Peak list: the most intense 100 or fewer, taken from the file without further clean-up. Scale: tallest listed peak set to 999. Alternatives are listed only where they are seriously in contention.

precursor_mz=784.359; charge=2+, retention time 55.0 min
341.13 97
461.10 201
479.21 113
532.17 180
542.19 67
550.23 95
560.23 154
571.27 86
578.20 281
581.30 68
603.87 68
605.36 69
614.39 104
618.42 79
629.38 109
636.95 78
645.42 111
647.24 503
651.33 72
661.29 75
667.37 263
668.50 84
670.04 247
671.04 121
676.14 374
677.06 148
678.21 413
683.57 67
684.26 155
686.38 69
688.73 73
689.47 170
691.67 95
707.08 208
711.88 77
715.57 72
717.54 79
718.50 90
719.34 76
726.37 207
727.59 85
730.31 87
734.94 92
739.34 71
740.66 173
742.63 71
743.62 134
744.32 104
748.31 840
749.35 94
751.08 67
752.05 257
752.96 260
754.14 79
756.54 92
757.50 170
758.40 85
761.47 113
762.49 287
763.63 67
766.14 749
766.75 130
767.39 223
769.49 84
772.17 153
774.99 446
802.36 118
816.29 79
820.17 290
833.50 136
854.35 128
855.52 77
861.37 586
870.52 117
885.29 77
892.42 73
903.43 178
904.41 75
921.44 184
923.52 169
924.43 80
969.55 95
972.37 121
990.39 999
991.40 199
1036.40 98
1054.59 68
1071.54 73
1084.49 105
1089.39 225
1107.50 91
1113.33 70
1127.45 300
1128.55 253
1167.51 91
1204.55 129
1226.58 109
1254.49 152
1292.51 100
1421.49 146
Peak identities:
  532.17 y5
  647.24 y6 +D
  748.31 y7 +T
  861.37 y8 +L
  990.39 y9 +E
  1204.55 y11 +DV
  676.14 y12²⁺ +F
  479.21 b4
  578.20 b5 +V
  707.08 b6 +E
  921.44 b8 +LT
  1036.40 b9 +D
  1107.50 b10 +A
  1292.51 b12 +GQ
  1421.49 b13 +E
  972.37 y9-H2O
  1071.54 y10-H2O
  560.23 b5-H2O
  802.36 b7-H2O
  903.43 b8-H2O
  550.23 a5
  461.10 b4-H2O or y4
  1089.39 y10 or b10-H2O
  774.99 precursor-H2O²⁺
  749.35 y7 M+1
  904.41 b8-H2O M+1
  991.40 y9 M+1
Match: SEFDVELTDAGQEK 99%
Matched intensity: 41%
Order not shown by the fragments: S1-E2, G11-Q12

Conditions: Peptides were generated by digestion with trypsin. The instrument in this experiment was LTQ Orbitrap Velos; ions were fragmented by CID. MS2 resolution: low (0.5 m/z tolerance).